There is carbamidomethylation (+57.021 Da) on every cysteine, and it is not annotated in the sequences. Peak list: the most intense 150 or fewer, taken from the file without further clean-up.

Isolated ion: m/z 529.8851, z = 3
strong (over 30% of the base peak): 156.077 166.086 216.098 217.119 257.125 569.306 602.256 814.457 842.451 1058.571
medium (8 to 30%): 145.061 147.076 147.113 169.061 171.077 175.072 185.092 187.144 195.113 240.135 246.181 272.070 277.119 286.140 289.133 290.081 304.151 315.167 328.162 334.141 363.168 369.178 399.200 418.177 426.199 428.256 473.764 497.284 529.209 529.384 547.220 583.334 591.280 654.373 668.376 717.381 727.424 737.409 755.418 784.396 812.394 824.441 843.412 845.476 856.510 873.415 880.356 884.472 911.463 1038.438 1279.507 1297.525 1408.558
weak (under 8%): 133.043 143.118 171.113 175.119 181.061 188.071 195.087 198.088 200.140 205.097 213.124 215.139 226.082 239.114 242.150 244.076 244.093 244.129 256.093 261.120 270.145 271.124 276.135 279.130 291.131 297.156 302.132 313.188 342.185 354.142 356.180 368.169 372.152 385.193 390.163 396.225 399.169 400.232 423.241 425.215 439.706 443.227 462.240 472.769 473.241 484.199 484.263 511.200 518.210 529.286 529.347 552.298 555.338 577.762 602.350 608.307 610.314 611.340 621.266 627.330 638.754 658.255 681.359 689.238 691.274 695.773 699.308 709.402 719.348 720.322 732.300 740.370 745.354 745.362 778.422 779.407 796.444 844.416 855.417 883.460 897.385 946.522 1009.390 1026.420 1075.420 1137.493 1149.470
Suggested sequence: GSECKECEKEGQF
Confidence: high
Formula: C63H98N18O26S2 | Cleavages seen: 7 of 12 | Neutral mass: 1586.633 Da | Residues whose order the peaks leave open: G1-S2, E3-C4, K9-Q12
Peak assignments:
ion	m/z
immonium C(cam)	133.043
b2	145.061
y1	166.086
b3-H2O	256.093
y2-H2O	276.135
y2-NH3	277.119
y3-NH3	334.141
y6(2+)	369.178
y9(2+)	577.762
y5-NH3	591.280
y5	608.307
b11-H2O(2+)	638.754
b6	691.274
y6-NH3	720.322
y7-NH3	880.356
y7	897.385
y8-NH3	1009.390
y8	1026.420
y9-NH3	1137.493
y10-NH3	1297.525

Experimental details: The sample was sourced from Caenorhabditis elegans. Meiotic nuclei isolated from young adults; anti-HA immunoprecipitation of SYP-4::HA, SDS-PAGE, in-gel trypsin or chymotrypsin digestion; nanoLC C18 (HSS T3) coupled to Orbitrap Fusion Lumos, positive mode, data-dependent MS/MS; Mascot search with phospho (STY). Experimental condition: strain: syp-4::ha(ie29); gfp::cosa-1(meIs8); genotype: HA-tagged SYP-4, GFP-tagged COSA-1; material: meiotic nuclei from germline; time: young adult (48 hours after L1); medium: peptone-enriched nematode growth medium with E. coli OP50; treatment: bait: anti-HA antibody (SYP-4::HA); extract: anti-HA immunoprecipitation, in-gel digestion. Proteolysis was carried out with chymotrypsin.